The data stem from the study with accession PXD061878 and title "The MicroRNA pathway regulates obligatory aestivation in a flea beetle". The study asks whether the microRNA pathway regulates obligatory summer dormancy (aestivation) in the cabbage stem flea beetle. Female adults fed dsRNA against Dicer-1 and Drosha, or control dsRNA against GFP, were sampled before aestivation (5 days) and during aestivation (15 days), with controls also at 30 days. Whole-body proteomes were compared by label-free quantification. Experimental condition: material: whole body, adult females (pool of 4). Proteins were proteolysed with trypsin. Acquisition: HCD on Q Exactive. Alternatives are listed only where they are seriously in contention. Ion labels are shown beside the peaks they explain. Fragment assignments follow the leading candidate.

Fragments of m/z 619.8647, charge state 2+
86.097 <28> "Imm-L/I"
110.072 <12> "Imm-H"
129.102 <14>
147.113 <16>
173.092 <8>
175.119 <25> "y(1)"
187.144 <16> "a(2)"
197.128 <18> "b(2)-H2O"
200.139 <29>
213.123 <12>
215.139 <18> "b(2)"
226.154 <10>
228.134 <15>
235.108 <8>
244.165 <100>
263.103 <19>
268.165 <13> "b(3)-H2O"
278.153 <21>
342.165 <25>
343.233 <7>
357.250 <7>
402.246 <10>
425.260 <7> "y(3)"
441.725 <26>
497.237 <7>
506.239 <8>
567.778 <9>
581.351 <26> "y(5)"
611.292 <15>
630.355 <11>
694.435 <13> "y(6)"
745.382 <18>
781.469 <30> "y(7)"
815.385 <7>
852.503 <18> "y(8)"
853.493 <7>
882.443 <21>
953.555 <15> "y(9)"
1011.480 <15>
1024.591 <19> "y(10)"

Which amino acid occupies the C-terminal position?
It is arginine (R).

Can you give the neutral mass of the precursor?
Subtract 1.00728 from the m/z and multiply the result by 2: 1237.715 Da.

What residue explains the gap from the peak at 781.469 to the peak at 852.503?
The two peaks differ by 71.034; this matches alanine (A), residue mass 71.037.

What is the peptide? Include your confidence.
LTATASLGVIHR
ID confidence: firm, 99%
Probably co-isolated: NLEHDLDNIR, 2+, precursor 619.81. Ions: 228.13: b(2); 402.25: y(3); 630.36: y(5); 745.38: y(6); 882.44: y(7); 1011.48: y(8)